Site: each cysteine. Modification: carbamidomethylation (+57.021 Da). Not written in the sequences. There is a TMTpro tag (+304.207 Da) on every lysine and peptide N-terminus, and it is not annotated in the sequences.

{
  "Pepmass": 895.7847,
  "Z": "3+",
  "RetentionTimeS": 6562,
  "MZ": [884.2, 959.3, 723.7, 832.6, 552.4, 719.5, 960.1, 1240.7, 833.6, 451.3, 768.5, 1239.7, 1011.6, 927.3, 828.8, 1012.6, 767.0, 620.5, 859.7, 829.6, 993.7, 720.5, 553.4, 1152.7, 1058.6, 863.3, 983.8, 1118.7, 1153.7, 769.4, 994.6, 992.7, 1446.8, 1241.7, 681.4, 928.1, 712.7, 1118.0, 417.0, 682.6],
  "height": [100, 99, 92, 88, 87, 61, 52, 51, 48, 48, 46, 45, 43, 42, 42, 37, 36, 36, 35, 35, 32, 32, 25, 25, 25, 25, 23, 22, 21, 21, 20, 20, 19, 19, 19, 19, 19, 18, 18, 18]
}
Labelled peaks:
y1: 451.3
y2: 552.4
y3: 681.4
y4: 768.5
y10: 1446.8
y10++: 723.7
y13++: 927.3
y14++: 983.8
b3: 620.5
b4: 719.5
b5: 832.6
b5++: 417.0
b6: 992.7
b7: 1152.7
b8: 1239.7
b10++: 712.7
b14++: 959.3
b17++: 1118.0
b16-H2O++: 1058.6
y2 13C: 553.4
b4 13C: 720.5
y4 13C: 769.4
b5 13C: 833.6
b7 13C: 1153.7
Top hit: TTIVICCSPSSYN[Deamidated]ESETK - 65%; else TTIVICCSPSSYNESETK with an M+1 precursor - 10%
A deamidated peptide is hard to tell from a heavier isotope of the unmodified one.

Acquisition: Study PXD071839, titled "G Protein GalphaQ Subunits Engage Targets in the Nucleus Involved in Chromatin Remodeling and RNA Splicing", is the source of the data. Sample origin: Homo sapiens. The sample: strain: HEK293A; material: cells; extract: streptavidin pulldown of biotinylated proteins; multiplexed conditions: Galphaq(Q209L)-TurboID, Galphaq(wild type)-TurboID, TurboID-CaaX control. Protease used: trypsin. Measured on Orbitrap Fusion (CID). Expect fragment mass errors of up to 0.5 m/z.